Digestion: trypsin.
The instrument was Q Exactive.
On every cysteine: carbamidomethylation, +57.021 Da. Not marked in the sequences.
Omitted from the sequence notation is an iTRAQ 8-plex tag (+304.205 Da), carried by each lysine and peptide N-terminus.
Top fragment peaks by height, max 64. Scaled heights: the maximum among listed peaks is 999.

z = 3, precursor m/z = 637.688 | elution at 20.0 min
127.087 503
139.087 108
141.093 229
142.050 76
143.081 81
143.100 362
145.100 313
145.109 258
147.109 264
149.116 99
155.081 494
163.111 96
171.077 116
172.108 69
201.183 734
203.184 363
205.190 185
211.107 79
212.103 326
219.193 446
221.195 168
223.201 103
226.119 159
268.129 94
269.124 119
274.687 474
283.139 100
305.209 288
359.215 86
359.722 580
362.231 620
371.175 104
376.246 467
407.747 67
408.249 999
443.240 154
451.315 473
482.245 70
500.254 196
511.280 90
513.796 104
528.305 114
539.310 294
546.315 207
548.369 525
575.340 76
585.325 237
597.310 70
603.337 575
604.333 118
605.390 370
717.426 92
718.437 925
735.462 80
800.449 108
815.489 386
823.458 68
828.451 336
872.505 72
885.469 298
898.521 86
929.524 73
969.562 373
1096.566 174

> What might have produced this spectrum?
GPSGPQGPGGPP(ox)GPK (fairly confident, 90%)

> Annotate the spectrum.
GP-28 internal 127.087, P(ox)G-28 internal 143.081, GP internal 155.081, P(ox)G internal 171.077, PP(ox) internal 211.107, GPG internal 212.103, PQ internal 226.119, GPP(ox) internal 268.129, GPGG internal 269.124, y2^2 274.687, GPQ internal 283.139, cleaved tag 305.209, y4^2 359.722, b1 362.231, y5^2 408.249, y1 451.315, y8^2 513.796, b3-18 528.305, b3 546.315, y2 548.369, a4 575.340, b4-18 585.325, b4 603.337, y3 605.390, y4 718.437, a6 800.449, y5 815.489, b6 828.451, y6 872.505, b7 885.469, y7 929.524, b10 1096.566